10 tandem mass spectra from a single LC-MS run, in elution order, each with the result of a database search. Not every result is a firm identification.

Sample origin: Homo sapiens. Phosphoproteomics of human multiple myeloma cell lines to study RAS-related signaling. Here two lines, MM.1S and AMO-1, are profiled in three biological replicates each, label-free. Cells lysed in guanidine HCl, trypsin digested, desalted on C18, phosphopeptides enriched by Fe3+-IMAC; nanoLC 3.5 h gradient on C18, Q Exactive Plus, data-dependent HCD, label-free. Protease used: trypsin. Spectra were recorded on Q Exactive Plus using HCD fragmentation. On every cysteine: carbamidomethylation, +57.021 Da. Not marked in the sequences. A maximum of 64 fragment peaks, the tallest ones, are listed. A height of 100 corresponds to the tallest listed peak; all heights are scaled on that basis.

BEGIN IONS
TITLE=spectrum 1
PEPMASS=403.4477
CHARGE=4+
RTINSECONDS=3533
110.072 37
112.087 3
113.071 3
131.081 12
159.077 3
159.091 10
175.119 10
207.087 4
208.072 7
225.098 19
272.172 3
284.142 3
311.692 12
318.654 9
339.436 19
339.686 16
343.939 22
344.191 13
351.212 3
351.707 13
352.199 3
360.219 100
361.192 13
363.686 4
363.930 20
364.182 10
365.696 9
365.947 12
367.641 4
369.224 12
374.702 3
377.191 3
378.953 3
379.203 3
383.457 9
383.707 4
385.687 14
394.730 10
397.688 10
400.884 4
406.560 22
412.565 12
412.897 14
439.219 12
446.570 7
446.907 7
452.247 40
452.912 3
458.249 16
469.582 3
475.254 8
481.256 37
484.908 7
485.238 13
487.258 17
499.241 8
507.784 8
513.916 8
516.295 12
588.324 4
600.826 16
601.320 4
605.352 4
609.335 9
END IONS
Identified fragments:
imm(H)	110.072
imm(R-NH3)	112.087
a2	131.081
b2	159.077
imm(W)	159.091
y1	175.119
y2	272.172
y5^2+	311.692
y3-H2O	351.212
y6-NH3^2+	351.707
y3-NH3	352.199
y6^2+	360.219
y11^4+	363.930
y11^4+ isotope	364.182
y3	369.224
y9^3+	377.191
prec-H3PO4^4+	378.953
prec-H3PO4^4+ isotope	379.203
y12^4+	385.687
y7-H3PO4^2+	394.730
b7-H3PO4^2+	397.688
y10^3+	439.219
y11^3+	484.908
y12^3+	513.916
y9-H3PO4^2+	516.295
y5-NH3	605.352
y10-H3PO4^2+	609.335
Sequence: ASHWSRS(ph)PPRPPR
ID confidence: 0.95
Order not shown by the fragments: S5-S7, P9-R10

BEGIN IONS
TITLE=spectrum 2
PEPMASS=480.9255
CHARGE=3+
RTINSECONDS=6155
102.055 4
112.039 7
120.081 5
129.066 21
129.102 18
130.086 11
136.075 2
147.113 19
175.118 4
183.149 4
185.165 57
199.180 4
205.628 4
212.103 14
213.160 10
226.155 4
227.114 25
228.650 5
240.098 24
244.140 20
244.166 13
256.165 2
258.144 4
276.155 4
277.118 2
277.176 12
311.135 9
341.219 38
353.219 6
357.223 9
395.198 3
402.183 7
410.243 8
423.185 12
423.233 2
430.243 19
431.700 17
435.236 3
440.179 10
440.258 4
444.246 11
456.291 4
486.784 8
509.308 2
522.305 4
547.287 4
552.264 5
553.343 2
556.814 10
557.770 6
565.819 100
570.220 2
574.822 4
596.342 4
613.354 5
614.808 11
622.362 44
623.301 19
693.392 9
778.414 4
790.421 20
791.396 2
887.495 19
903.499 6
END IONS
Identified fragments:
y1-H2O	129.102
y1-NH3	130.086
y1	147.113
a2	185.165
b2	213.160
y2-H2O	226.155
b4^2+	228.650
int(SR)	244.140
y2	244.166
b5^2+	277.176
y3	341.219
int(ISR)	357.223
y4-H3PO4	410.243
b4	456.291
y5-H3PO4	509.308
y10-H3PO4^2+	522.305
b5	553.343
y11-H3PO4^2+	565.819
y6-H3PO4	596.342
y11^2+	614.808
y12-H3PO4^2+	622.362
y7-H3PO4	693.392
y9-H3PO4	887.495
Sequence: VISRPPPSVS(ph)PPK
ID confidence: 0.95
Next best: VISRPPPS(ph)VSPPK (0.05)
The peaks do not settle the modification site.
Order not shown by the fragments: V1-I2, S3-R4, P6-S10

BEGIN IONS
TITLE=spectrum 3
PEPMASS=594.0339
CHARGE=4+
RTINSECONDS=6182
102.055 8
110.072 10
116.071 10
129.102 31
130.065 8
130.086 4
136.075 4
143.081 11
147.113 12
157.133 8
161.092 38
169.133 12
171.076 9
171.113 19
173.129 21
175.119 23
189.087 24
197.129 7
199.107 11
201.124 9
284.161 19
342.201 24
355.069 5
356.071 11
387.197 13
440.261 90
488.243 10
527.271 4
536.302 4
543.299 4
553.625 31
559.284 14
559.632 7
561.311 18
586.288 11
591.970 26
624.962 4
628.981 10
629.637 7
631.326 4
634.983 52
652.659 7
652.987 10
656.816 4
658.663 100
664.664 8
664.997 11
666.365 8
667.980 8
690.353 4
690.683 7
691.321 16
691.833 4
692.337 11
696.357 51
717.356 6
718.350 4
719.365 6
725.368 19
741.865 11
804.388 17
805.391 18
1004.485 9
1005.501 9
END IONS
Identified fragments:
imm(E)	102.055
imm(H)	110.072
a2	161.092
b2-H2O	171.076
y1	175.119
b2	189.087
b3-H2O	284.161
y6^2+	342.201
y8^2+	440.261
y10-H3PO4^2+	543.299
y15^3+	586.288
y6-NH3	666.365
y18^3+	691.321
Sequence: TSLAEDSCLGRHS(ph)PVPRPASR
ID confidence: 0.75
Next best: TSLAEDS(ph)CLGRHSPVPRPASR (0.10); something unlisted (0.15)
The peaks do not settle the modification site.

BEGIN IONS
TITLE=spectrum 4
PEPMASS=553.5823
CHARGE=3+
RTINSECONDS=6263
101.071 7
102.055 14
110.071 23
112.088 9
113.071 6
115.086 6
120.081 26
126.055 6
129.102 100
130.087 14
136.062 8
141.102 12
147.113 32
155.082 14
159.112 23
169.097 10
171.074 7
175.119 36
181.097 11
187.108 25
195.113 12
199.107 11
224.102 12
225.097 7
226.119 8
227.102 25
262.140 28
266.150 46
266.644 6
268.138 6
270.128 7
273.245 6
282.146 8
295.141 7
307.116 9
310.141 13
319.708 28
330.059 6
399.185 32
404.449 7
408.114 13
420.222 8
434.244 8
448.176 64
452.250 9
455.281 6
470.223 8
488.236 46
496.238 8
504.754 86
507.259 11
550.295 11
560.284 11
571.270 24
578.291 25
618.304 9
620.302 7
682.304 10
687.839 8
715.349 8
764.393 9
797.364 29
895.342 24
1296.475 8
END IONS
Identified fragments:
imm(E)	102.055
y1-H2O	129.102
y1-NH3	130.087
y1	147.113
a2	159.112
b2-H2O	169.097
b2	187.108
int(APG)	226.119
y2	262.140
b3-H2O	266.150
int(SPP)	282.146
y7-H3PO4^2+	399.185
int(PET(ph))	408.114
int(PPAPG)	420.222
b5-H2O	434.244
y7^2+	448.176
b5	452.250
y4-H2O	470.223
y4	488.236
int(PPAPGS)	507.259
y5-H3PO4	571.270
b9	764.393
y7-H3PO4	797.364
y7	895.342
Sequence: VSPPAPGSAPET(ph)PEDK
ID confidence: 0.90
Order not shown by the fragments: V1-S2, P3-A5, P6-A9, P10-T12, P13-E14

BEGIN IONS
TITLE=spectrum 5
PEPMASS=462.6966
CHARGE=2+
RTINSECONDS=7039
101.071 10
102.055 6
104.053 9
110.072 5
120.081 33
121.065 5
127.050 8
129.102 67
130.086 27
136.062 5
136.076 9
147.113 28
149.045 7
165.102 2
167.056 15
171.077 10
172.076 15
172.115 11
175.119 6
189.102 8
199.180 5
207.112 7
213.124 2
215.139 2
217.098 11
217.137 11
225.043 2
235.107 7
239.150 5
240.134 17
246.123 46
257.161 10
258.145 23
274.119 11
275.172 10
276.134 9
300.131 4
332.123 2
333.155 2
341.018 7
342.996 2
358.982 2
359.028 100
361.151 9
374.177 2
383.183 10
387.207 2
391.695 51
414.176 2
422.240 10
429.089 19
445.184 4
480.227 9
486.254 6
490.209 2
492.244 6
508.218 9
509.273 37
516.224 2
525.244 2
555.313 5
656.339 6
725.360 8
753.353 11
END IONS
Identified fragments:
imm(Q)	101.071
imm(F)	120.081
y1-H2O	129.102
y1-NH3	130.086
y1	147.113
b2-H3PO4	171.077
y2-H2O	257.161
y2-NH3	258.145
y2	275.172
y3	422.240
y4-NH3	492.244
y4	509.273
y5	656.339
y6-H3PO4	725.360
Sequence: TS(ph)FSFQK
ID confidence: 0.90
Next best: T(ph)SFSFQK (0.10)
The peaks do not settle the modification site.
Order not shown by the fragments: T1-S2

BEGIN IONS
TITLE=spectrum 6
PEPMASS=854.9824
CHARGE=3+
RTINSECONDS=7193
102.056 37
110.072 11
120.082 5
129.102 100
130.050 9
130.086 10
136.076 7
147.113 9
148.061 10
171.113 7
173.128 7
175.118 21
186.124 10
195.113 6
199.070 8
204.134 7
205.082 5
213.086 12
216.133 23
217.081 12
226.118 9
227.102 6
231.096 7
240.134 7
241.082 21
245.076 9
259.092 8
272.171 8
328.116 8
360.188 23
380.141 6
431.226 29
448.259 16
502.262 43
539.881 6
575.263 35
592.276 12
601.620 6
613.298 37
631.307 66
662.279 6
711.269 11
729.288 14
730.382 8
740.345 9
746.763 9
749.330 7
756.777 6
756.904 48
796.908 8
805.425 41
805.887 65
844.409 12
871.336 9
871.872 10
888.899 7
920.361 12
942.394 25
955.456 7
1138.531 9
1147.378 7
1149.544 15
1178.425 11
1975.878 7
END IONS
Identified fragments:
imm(E)	102.056
imm(F)	120.082
y1-H2O	129.102
y1-NH3	130.086
y1	147.113
y2-H2O	186.124
y2	204.134
b2	216.133
y4-H3PO4	360.188
y5-H3PO4	431.226
y6-H3PO4	502.262
y7-H3PO4	631.307
b6-H3PO4	662.279
y7-H2O	711.269
y7	729.288
y8-H3PO4	730.382
b12^2+	746.763
y9-H3PO4	844.409
b8-H3PO4	920.361
y9	942.394
b9	1147.378
b10-H3PO4	1178.425
Sequence: SKFDS(ph)DEEEEDTENVEAAS(ph)SGK
ID confidence: 0.55
Next best: SKFDS(ph)DEEEEDTENVEAASS(ph)GK (0.35)
The peaks do not settle the modification site.

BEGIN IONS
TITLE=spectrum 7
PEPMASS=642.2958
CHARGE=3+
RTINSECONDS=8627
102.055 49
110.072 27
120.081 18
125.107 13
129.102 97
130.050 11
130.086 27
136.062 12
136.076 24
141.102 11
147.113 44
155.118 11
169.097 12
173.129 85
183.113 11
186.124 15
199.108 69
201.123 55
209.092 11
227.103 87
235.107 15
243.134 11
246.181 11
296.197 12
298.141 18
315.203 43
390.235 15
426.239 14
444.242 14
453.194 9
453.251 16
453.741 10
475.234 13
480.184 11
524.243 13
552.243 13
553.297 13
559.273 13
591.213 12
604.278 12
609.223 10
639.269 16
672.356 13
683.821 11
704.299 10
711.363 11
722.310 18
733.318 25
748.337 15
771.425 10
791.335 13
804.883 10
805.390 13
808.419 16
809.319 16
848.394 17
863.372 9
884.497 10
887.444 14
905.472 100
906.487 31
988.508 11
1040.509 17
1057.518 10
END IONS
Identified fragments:
imm(E)	102.055
imm(H)	110.072
y1-H2O	129.102
y1-NH3	130.086
imm(Y)	136.076
y1	147.113
a2	173.129
b2-H2O	183.113
b2	201.123
int(AY)	235.107
int(LE)	243.134
y2	246.181
b3-H2O	296.197
y3-H2O	315.203
y4	390.235
y5	553.297
y13-H2O^2+	704.299
y7	711.363
y8	808.419
y9	905.472
y10-H3PO4	988.508
Sequence: LSLEGDHST(ph)PPSAYGSVK
ID confidence: 0.80
Next best: LSLEGDHS(ph)TPPSAYGSVK (0.15)
The peaks do not settle the modification site.

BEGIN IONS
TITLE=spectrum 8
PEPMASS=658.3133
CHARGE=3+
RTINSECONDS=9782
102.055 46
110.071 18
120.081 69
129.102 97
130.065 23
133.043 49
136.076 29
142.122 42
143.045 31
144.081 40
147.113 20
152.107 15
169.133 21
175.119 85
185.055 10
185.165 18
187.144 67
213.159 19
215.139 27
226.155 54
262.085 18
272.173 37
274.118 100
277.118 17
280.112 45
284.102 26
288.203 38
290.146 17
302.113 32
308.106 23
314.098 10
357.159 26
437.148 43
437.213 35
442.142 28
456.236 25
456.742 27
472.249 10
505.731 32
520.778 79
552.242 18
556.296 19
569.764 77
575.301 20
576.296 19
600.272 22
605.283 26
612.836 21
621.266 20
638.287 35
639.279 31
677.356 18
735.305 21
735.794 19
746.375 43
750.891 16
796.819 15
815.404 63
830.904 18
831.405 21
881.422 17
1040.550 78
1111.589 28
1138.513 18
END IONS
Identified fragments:
imm(E)	102.055
imm(F)	120.081
imm(C(cam))	133.043
y1	175.119
a2	187.144
b2	215.139
y2	288.203
b3-H2O	357.159
int(CFE)	437.148
y9-H3PO4^2+	472.249
y10-H3PO4^2+	520.778
y11-H3PO4^2+	556.296
y10^2+	569.764
y11^2+	605.283
y12-H3PO4^2+	612.836
y13-H3PO4^2+	677.356
y7	746.375
y14-H3PO4^2+	750.891
y8-H3PO4	815.404
y15-H3PO4^2+	830.904
y15-H3PO4^2+ isotope	831.405
y16-H3PO4^2+	881.422
y10-H3PO4	1040.550
y11-H3PO4	1111.589
y10	1138.513
Sequence: LTCFELAPKS(ph)GNTGELR
ID confidence: 0.95
Next best: LTCFELAPKSGNT(ph)GELR (0.05)
The peaks do not settle the modification site.
Order not shown by the fragments: L1-T2, C3-L6, P8-S10, G11-E15

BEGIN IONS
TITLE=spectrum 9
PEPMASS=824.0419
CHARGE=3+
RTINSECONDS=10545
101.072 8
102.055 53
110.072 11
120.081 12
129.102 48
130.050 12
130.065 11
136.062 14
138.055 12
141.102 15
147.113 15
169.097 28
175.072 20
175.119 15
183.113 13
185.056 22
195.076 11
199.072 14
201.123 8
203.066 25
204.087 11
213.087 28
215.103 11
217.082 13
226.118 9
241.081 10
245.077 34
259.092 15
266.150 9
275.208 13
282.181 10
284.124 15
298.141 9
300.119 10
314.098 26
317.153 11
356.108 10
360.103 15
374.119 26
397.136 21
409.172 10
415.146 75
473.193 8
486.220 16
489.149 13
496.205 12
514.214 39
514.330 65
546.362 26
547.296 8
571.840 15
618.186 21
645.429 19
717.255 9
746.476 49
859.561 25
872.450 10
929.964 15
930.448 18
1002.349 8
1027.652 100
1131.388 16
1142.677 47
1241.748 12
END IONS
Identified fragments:
imm(E)	102.055
y1-H2O	129.102
int(PA-CO)	141.102
y1	147.113
int(PA)	169.097
a2	175.072
int(TV-H2O)	183.113
b2-H2O	185.056
int(SE-H2O)	199.072
int(TV)	201.123
b2	203.066
int(DP)	213.087
int(VD)	215.103
int(SE)	217.082
int(EE-H2O)	241.081
int(DE)	245.077
int(EE)	259.092
y2	275.208
int(PAL)	282.181
int(DPA)	284.124
b3-H2O	314.098
int(EDE-H2O)	356.108
int(DED)	360.103
int(EDE)	374.119
b4-H3PO4	415.146
int(DEDE)	489.149
b5-H3PO4	514.214
y10^2+	514.330
y5	546.362
y11^2+	571.840
y6	645.429
y7	746.476
y8	859.561
y16^2+	872.450
y17^2+	929.964
b9-H3PO4	1002.349
y10	1027.652
b10-H3PO4	1131.388
y11	1142.677
y12	1241.748
Sequence: DSET(ph)VDEDEEVDPALTVGTIKK
ID confidence: 0.85
Next best: DS(ph)ETVDEDEEVDPALTVGTIKK (0.15)
The peaks do not settle the modification site.
Order not shown by the fragments: D1-S2, E3-V5, E7-E10, P13-A14, G18-I20

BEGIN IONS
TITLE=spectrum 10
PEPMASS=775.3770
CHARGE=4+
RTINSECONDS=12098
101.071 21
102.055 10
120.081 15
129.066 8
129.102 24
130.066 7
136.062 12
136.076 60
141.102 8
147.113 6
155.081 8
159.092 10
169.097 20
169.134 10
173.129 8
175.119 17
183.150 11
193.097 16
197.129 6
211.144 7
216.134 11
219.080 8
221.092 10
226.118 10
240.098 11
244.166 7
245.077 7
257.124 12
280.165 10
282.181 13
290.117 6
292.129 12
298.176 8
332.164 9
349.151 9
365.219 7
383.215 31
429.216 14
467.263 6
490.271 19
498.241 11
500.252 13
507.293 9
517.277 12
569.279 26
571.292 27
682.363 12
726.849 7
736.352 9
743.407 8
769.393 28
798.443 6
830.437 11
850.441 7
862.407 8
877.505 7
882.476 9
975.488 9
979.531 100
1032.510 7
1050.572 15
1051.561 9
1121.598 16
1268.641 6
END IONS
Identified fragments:
imm(Q)	101.071
imm(Y)	136.076
int(PA-CO)	141.102
int(PA)	169.097
y1	175.119
int(PL-CO)	183.150
int(GY-CO)	193.097
int(PL)	211.144
b2	216.134
int(M(ox)A)	219.080
int(GY)	221.092
int(QP)	226.118
int(QQ)	257.124
int(PLS-H2O)	280.165
int(PAL)	282.181
int(M(ox)AA)	290.117
b5^2+	292.129
int(PLS)	298.176
int(ALM(ox))	332.164
int(GYQ)	349.151
y3	383.215
int(PALM(ox))	429.216
y9^2+	490.271
y4	498.241
int(PALM(ox)A)	500.252
y15^3+	517.277
y5	569.279
int(PALM(ox)AA)	571.292
y6	682.363
y7	769.393
y16-H2O^2+	830.437
b8-H3PO4	862.407
y8	882.476
b9-H3PO4	975.488
y9	979.531
b10-H3PO4	1032.510
y10	1050.572
y11	1121.598
y12	1268.641
Sequence: SKSLS(ph)PS(ph)LLGYQQPALM(ox)AAPLSLADAHR
ID confidence: 0.40
Next best: SKS(ph)LS(ph)PSLLGYQQPALM(ox)AAPLSLADAHR (0.35); SKS(ph)LSPS(ph)LLGYQQPALM(ox)AAPLSLADAHR (0.15); S(ph)KSLS(ph)PSLLGYQQPALM(ox)AAPLSLADAHR (0.05)
The peaks do not settle the modification site.